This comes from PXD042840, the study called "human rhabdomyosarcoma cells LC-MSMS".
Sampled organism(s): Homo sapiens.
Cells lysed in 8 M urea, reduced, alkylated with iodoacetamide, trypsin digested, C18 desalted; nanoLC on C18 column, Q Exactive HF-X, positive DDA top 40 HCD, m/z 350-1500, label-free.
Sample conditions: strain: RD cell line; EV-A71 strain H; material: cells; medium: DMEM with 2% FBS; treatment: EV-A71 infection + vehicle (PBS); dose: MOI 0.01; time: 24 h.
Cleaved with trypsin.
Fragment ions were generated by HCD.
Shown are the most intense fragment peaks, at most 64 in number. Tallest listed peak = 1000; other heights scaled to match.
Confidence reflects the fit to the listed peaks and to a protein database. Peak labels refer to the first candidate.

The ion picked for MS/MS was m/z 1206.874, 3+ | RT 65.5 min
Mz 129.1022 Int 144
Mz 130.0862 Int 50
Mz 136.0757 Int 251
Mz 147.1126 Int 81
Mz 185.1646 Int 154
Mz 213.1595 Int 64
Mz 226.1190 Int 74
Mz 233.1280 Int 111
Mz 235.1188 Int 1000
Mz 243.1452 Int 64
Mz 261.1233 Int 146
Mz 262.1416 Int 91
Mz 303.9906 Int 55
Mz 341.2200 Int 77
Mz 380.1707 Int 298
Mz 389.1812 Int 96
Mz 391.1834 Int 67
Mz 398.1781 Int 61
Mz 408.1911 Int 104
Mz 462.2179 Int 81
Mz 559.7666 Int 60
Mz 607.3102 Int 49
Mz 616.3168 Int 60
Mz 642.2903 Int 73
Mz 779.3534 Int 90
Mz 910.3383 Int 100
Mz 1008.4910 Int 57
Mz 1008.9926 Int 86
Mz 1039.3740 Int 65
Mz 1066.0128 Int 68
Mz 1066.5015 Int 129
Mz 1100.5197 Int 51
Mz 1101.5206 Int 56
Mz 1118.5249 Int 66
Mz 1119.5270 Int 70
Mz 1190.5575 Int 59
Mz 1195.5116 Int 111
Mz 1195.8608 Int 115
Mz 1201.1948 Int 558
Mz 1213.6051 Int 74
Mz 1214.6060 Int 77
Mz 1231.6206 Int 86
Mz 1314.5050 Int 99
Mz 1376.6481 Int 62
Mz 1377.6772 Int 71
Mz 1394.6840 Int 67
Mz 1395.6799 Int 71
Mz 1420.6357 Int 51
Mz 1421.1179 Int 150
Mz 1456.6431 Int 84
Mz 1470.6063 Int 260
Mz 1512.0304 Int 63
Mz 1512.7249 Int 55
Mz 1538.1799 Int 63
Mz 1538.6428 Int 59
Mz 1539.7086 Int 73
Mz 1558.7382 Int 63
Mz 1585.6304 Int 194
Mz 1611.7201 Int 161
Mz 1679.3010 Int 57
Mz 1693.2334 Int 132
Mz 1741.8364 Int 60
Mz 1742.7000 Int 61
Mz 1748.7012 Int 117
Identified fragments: 147.1126 [y1]; 262.1416 [y2]; 391.1834 [y3]; 462.2179 [y4]; 910.3383 [y7]; 1039.3740 [y8]; 1314.5050 [y10]; 1470.6063 [y12]; 1585.6304 [y13]; 1748.7012 [y14]; 1420.6357 [y23 2+]; 235.1188 [b2]; 398.1781 [b3]; 779.3534 [b6]; 1118.5249 [b9]; 559.7666 [b9 2+]; 1231.6206 [b10]; 616.3168 [b10 2+]; 1394.6840 [b11]; 129.1022 [y1-H2O]; 130.0862 [y1-NH3]; 380.1707 [b3-H2O]; 1100.5197 [b9-H2O]; 1213.6051 [b10-H2O]; 607.3102 [b10-H2O 2+]; 1376.6481 [b11-H2O]; 1539.7086 [b12-H2O]; 1008.4910 [b16-H2O 2+]; 1008.9926 [b16-NH3 2+]; 1066.0128 [b17-H2O 2+]; 1066.5015 [b17-NH3 2+]; 1201.1948 [prec-NH3 3+]; 233.1280 [internal PY-CO]; 243.1452 [internal NK]; 261.1233 [internal PY]; 408.1911 [internal PYF]; 642.2903 [internal PYFYA]; 136.0757 [immonium Y]; 1101.5206 [b9-H2O iso1]; 1119.5270 [b9 iso1]; 1214.6060 [b10-H2O iso1]; 1395.6799 [b11 iso1]
Peptide matches:
1) HPYFYAPELLYYANKYN[Deamidated]GVFQEC[Carbamidomethyl]C[Carbamidomethyl]QAEDK [0.99]
Share of listed intensity explained: 74%
Protein match: Albumin (ALB, P02769)
Location: 169-197
Protein's organism: Bos taurus
Residues whose order the peaks leave open: H1-P2, F4-A6, P7-L9, Y12-K15, G18-V19, F20-Q21, C23-Q25